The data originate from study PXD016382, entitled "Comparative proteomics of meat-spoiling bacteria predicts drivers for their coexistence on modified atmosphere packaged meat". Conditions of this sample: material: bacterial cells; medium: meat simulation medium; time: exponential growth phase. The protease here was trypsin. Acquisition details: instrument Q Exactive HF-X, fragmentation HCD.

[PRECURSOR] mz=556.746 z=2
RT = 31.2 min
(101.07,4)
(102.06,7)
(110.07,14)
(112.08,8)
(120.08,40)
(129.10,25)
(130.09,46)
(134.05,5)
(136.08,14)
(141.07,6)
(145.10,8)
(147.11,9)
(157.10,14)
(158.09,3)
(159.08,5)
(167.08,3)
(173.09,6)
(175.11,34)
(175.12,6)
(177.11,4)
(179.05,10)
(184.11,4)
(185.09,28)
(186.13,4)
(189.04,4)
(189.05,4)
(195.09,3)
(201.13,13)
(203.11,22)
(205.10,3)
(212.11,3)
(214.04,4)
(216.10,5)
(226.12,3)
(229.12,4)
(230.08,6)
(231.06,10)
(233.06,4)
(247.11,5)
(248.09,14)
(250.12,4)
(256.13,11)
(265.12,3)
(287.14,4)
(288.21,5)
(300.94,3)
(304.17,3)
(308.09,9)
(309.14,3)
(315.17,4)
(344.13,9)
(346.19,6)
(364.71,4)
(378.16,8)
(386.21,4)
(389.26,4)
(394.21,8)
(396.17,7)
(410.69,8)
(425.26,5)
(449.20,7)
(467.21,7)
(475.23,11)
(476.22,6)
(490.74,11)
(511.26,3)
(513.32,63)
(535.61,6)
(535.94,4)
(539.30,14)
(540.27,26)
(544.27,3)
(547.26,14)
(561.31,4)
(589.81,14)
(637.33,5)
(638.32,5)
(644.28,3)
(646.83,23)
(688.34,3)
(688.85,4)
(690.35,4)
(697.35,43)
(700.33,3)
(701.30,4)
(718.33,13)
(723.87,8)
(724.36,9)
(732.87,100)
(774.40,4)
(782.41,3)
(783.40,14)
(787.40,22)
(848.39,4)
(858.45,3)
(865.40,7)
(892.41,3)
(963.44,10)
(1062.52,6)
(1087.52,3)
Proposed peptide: KMTDANGFND - 90%
Modifications: none; Formula: C45H69N13O18S; Cleavages seen: 4 of 9; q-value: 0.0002; Protein's organism: Carnobacterium maltaromaticum; Residues the ladder does not order: K1-D4, A5-G7
Ion assignments: 134.05: y1, 248.09: y2, 476.22: b4, 718.33: b7, 865.40: b8, 230.08: y2-18, 231.06: y2-17, 644.28: b6-17, 700.33: b7-18, 701.30: b7-17, 120.08: immonium F